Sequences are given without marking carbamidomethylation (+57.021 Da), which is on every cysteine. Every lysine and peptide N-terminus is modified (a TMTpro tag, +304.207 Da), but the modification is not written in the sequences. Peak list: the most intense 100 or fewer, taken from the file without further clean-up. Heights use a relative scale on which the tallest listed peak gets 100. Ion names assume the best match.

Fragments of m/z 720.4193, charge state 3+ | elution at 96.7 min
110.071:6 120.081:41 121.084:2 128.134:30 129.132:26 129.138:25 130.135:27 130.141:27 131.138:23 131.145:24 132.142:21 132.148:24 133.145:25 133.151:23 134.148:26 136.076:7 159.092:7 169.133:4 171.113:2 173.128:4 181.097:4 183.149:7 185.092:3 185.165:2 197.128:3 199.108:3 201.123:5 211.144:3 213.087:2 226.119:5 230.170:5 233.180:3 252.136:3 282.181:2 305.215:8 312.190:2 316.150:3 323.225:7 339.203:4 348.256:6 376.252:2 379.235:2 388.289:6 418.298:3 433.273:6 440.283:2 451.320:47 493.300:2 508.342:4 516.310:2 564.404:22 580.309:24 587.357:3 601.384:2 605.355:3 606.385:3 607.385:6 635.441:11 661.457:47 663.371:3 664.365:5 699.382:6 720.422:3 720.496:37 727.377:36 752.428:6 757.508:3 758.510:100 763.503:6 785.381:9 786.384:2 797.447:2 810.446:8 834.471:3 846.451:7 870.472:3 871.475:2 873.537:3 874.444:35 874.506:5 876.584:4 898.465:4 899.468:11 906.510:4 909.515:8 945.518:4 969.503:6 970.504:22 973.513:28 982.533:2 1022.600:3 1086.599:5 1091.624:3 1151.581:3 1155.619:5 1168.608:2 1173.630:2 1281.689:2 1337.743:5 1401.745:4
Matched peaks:
F immonium	120.081
F immonium 13C	121.084
reporter	128.134
reporter	129.132
reporter	129.138
reporter	130.135
reporter	130.141
reporter	131.138
reporter	131.145
reporter	132.142
reporter	132.148
reporter	133.145
reporter	133.151
reporter	134.148
internal IS-CO	173.128
internal PI-CO	183.149
internal DP-CO	185.092
internal IS	201.123
internal PI	211.144
internal DP	213.087
cleaved tag	305.215
internal SLD	316.150
b1	433.273
y1	451.320
b2-CH4SO	516.310
y2	564.404
b2	580.309
y3	661.457
a3	699.382
parent 3+	720.422
b3	727.377
y4	758.510
b4-CH4SO	810.446
a4	846.451
y5	873.537
b4	874.444
b5-CH4SO	909.515
a5	945.518
b5	973.513
b6-CH4SO	1022.600
b6	1086.599
b7-H2O	1155.619
b7	1173.630
b9-CH4SO	1337.743
b9	1401.745
Best candidate: QM(+15.99)FFVISLDPPIK
Est. probability: 99%
Modifications: oxidation on M2 | Monoisotopic mass: 2158.2357 Da | Bonds covered: 12 of 12 | From protein: FACT complex subunit SSRP1 (Ssrp1, Q04931) | Location: 252-264 | Observed mass: 2158.236 Da | Residues the ladder does not order: none

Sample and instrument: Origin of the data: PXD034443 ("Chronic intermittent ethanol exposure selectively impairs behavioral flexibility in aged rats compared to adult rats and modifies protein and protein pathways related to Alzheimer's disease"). The sample was prepared from Rattus norvegicus. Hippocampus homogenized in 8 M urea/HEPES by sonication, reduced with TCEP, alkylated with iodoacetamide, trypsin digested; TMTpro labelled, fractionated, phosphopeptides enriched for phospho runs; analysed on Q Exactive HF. Experimental condition: material: hippocampus; time: aged (70 weeks old at start); tmt mix: ethanol gavage and water gavage rats; fraction: 5. Proteolytic enzyme: trypsin. The mass spectrometer used for acquisition was Q Exactive HF.